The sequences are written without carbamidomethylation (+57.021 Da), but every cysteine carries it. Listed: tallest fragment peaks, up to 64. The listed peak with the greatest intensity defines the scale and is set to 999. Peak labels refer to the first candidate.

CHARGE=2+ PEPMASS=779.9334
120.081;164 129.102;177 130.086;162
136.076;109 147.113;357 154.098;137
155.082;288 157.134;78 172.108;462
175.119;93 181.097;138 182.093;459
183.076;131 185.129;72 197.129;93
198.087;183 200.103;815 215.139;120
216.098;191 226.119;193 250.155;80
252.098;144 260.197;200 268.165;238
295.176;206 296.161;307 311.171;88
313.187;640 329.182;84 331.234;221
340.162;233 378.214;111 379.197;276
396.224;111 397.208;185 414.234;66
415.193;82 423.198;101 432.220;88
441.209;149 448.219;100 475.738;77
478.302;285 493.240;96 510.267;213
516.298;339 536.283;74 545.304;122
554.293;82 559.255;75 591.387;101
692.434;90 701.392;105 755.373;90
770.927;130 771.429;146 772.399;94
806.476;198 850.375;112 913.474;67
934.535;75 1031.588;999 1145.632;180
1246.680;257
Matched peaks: 147.113 y1, 260.197 y2, 331.234 y3, 478.302 y4, 591.387 y5, 692.434 y6, 806.476 y7, 934.535 y8, 1031.588 y9, 516.298 y9²⁺, 1145.632 y10, 1246.680 y11, 200.103 b2, 313.187 b3, 414.234 b4, 129.102 y1-H2O, 130.086 y1-NH3, 182.093 b2-H2O, 183.076 b2-NH3, 295.176 b3-H2O, 296.161 b3-NH3, 396.224 b4-H2O, 397.208 b4-NH3, 510.267 b5-H2O, 172.108 a2, 770.927 parent-H2O²⁺, 157.134 internal AI-CO, 185.129 internal AI, 197.129 internal IT-H2O, 198.087 internal TN-H2O, 215.139 internal IT, 216.098 internal TN, 226.119 internal PQ, 311.171 internal ITN-H2O, 329.182 internal ITN, 340.162 internal NPQ, 441.209 internal TNPQ, 554.293 internal PQNTL, 120.081 immonium F, 771.429 parent-H2O²⁺ isotope
Rank 1: QAITNPQNTLFAIK (99%)
Formula: C70H115N19O21 | Theoretical neutral mass: 1557.8515 Da | Precursor mass error: +0.5 ppm | Matched intensity: 76% | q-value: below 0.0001 | Protein match: Chaperone protein DnaK (dnaK, B6EKA1) | Residues: 56-69 | Taxon: Aliivibrio salmonicida | Precursor neutral mass: 1557.852 Da | Order not fixed by the main ion series: Q1-A2
Looks chimeric with: M[Oxidation]PSAVGYQPTLAEEM[Oxidation]GVLQER [z=3] - 175.119 y1, 432.220 y3, 545.304 y4, 559.255 b6, 701.392 y6, 850.375 b8

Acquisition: The sample was obtained from Aliivibrio salmonicida LFI1238. Sample conditions: strain: LFI1238; medium: minimal medium with 1% beta-chitin as sole carbon source; time: mid-exponential phase. Peptides were produced with trypsin as the protease. Data were collected with HCD fragmentation on Q Exactive.